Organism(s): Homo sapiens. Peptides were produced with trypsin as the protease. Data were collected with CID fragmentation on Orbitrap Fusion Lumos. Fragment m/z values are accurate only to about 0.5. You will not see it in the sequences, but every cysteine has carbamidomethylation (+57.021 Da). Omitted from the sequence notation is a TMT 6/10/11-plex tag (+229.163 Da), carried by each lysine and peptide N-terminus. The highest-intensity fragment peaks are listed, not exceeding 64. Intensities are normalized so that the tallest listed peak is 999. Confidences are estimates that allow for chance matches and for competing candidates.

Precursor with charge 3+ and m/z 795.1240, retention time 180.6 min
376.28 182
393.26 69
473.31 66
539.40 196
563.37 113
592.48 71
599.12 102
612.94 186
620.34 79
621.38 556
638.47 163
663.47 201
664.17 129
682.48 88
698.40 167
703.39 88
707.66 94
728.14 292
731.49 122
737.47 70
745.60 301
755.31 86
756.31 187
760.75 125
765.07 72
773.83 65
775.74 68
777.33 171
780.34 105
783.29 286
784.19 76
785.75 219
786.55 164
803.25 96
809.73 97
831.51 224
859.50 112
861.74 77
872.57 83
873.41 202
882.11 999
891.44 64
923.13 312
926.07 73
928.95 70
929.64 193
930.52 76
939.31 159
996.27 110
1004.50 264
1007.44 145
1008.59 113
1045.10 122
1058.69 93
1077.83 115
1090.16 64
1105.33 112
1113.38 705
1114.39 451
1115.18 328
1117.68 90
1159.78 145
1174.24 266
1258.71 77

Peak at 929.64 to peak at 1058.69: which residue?
The separation is 129.05, consistent with glutamate (E) at residue mass 129.04.

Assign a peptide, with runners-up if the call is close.
YLDFKVTEGSFVYK
Estimated confidence: confident

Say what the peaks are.
376.28  y1
393.26  b1
539.40  y2
563.37  b5 2+
612.94  b6 2+
621.38  b3
638.47  y3
663.47  b7 2+
728.14  b8 2+
872.57  y5
882.11  y11 2+
923.13  b12 2+
929.64  y6
930.52  y6 13C
996.27  y13 2+
1004.50  b13 2+
1058.69  y7
1159.78  y8
1258.71  y9